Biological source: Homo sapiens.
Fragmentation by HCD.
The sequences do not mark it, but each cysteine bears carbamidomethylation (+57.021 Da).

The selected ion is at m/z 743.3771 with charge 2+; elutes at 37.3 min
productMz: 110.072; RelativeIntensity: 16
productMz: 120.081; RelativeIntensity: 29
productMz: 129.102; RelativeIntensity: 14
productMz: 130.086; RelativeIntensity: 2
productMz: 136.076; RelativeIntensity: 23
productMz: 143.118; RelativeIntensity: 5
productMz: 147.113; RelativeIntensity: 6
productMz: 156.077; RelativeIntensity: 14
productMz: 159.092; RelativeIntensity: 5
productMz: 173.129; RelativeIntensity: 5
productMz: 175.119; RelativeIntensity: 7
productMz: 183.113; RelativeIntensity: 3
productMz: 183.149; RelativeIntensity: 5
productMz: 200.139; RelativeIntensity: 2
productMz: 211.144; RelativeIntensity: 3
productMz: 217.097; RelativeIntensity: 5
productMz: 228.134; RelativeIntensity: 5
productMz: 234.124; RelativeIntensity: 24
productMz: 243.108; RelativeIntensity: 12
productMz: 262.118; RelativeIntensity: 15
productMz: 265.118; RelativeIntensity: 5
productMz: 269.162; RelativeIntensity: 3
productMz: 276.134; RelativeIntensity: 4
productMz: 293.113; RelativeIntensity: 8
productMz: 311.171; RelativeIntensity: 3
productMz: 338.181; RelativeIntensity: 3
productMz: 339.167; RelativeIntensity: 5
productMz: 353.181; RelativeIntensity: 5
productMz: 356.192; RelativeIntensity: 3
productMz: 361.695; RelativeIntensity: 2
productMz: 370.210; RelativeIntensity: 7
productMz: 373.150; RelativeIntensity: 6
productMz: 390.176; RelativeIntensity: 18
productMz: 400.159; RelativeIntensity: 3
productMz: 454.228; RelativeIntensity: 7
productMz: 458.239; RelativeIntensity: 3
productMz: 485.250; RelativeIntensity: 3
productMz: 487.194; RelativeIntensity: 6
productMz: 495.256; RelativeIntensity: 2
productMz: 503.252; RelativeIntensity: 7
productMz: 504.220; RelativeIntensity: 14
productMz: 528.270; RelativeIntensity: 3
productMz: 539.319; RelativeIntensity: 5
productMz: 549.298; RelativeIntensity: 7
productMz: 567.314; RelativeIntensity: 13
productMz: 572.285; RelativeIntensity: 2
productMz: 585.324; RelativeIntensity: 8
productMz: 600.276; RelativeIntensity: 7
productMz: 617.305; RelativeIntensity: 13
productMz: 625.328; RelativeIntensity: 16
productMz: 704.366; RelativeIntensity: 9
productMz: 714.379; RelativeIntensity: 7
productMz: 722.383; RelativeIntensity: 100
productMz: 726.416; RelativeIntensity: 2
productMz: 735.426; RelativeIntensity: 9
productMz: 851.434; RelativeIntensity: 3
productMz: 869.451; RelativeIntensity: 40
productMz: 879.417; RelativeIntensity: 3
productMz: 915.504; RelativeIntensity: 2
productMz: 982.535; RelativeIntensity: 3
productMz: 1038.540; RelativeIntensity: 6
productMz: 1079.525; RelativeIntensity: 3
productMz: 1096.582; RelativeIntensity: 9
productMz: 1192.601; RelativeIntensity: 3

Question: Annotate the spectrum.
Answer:
156.08	y1 +H
269.16	y2 +L
370.21	y3 +T
625.33	y6 +PSA
722.38	y7 +P
361.70	y7^2+
869.45	y8 +F
982.54	y9 +I
1096.58	y10 +N
262.12	b2 +NF
390.18	b3 +Q
504.22	b4 +N
617.31	b5 +I
704.37	y7-H2O
851.43	y8-H2O
373.15	b3-NH3
487.19	b4-NH3
600.28	b5-NH3
234.12	a2
200.14	int. NI-CO
228.13	int. NI
243.11	int. QN
276.13	int. FQ
353.18	int. PPSA
356.19	int. QNI
454.23	int. PPSAT
567.31	int. PPSATL
110.07	Imm-H
120.08	Imm-F

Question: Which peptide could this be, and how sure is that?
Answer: NFQNIFPPSATLH (0.99)

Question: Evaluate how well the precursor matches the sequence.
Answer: Theoretical m/z 743.3779; mass error -1.1 ppm.

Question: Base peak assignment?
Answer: The peak at m/z 722.383 is y7: the last 7 residues (PPSATLH), charge 1+.

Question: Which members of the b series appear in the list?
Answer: b2, b3, b4 and b5.